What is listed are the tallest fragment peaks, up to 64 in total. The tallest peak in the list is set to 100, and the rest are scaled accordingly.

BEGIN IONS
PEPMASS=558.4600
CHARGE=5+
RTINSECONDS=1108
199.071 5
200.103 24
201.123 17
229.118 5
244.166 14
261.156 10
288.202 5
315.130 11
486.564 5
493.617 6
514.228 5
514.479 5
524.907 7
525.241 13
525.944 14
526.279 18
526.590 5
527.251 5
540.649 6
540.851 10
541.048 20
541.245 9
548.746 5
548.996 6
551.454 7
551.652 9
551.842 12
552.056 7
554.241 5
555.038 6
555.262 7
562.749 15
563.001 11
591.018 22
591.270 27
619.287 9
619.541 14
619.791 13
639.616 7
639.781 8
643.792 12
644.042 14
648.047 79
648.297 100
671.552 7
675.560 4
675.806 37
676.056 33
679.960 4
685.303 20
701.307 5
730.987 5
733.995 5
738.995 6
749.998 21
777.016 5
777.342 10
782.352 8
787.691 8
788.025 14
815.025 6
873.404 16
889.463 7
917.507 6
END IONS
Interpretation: AQDIIGHHQSEDRETSDRAHDENK
Confidence: highly likely
Alternative assignments: none
Mods: none
Elemental formula: C111H174N40O45
Monoisotopic mass: 2787.2557 Da
Precursor error: +2.8 ppm
Share of listed intensity explained: 16%
Protein: Zinc finger CCCH domain-containing protein 13 (ZC3H13, Q5T200)
Organism: Homo sapiens
Residues the ladder does not order: A1-Q2, Q9-E11, R13-E22, N23-K24
Interpreted peaks: 200.103 (b2) | 261.156 (y2) | 315.130 (b3) | 486.564 (y12^3+) | 524.907 (y13^3+) | 639.616 (y16^3+) | 685.303 (y17^3+) | 730.987 (y18^3+) | 749.998 (y19^3+) | 787.691 (y20^3+) | 788.025 (y20^3+ iso1)

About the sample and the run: The sample analysed here came from Homo sapiens. Conditions of this sample: strain: HEK293T; material: cells. The proteins were cleaved with trypsin. The spectra were recorded with HCD fragmentation.